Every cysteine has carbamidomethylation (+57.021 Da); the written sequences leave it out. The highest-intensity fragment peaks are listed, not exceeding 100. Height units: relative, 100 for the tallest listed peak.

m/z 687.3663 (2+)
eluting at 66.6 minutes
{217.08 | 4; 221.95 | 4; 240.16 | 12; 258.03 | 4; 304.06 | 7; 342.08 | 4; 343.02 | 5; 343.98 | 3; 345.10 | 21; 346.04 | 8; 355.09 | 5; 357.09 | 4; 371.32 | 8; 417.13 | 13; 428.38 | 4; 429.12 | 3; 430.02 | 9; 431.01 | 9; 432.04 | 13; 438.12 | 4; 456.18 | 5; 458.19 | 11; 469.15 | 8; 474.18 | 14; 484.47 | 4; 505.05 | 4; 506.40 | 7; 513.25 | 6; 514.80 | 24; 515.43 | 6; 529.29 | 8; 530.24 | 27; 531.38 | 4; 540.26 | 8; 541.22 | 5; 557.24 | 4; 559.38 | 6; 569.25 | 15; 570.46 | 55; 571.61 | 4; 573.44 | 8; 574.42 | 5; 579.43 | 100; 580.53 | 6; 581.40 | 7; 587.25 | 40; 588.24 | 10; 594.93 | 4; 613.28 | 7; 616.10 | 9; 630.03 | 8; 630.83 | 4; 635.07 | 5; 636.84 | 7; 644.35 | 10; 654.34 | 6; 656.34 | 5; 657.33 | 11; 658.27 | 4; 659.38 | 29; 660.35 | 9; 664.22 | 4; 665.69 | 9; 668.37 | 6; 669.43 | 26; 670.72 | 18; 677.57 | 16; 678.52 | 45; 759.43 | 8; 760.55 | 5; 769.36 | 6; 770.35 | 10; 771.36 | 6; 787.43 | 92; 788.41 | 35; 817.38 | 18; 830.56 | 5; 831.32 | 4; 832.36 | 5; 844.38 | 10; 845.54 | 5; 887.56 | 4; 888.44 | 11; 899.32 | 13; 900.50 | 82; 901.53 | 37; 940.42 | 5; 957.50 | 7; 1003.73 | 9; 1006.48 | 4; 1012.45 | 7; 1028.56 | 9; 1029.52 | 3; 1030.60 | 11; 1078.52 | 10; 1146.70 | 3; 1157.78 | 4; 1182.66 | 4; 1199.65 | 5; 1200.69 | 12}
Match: TDEKIQELLER
Confidence: 0.99
Competing matches: none
PTMs: none | Elemental formula: C58H100N16O22 | Error: -1.3 ppm | Matched intensity: 59% | Backbone bonds with an ion: 10 of 10 | Protein match: succinate dehydrogenase (HNR31_000463, A0A7W0BWQ5) | Position in protein: 475-485 | Protein's organism: Thermaerobacillus caldiproteolyticus | Observed mass: 1372.718 Da | Order not fixed by the main ion series: none
Annotation:
579.43 → y9^2
787.43 → y6
900.50 → y7
570.46 → y9-H2O^2
678.52 → prec-H2O^2
587.25 → b5
901.53 → y7 13C
788.41 → y6 13C
659.38 → y5
530.24 → y4
514.80 → y8^2
569.25 → b5-H2O
474.18 → b4
417.13 → y3
844.38 → b7
770.35 → y6-NH3
588.24 → b5 13C
1028.56 → y8
660.35 → y5 13C
346.04 → b3
957.50 → b8
636.84 → y10^2
304.06 → y2
771.36 → y6-NH3 13C
769.36 → y6-H2O
513.25 → y4-NH3
1199.65 → b10
940.42 → b8-NH3
456.18 → b4-H2O
845.54 → b7 13C
531.38 → y4 13C
217.08 → b2
1029.52 → y8 13C

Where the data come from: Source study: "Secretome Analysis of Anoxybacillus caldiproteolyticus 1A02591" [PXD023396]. Species sampled: Thermaerobacillus caldiproteolyticus. Culture supernatant after 12 h at 55°C in casein medium; proteins precipitated with TCA/acetone, denatured in guanidine-HCl, reduced, alkylated, trypsin digested, ZipTip C18 desalted; LC-MS/MS on LTQ Orbitrap Elite. Sample details: strain: 1A02591; material: culture supernatant (secretome); medium: casein medium (0.3% casein, 0.2% yeast extract, artificial seawater, pH 7.5); time: 12 h growth at 55°C; extract: TCA/acetone precipitated proteins, trypsin digest; genome: JAEILW000000000. Enzyme used for proteolysis: trypsin. Recorded with CID fragmentation (instrument: LTQ Orbitrap Elite). Fragments were measured at unit resolution, so match them within 0.5 m/z.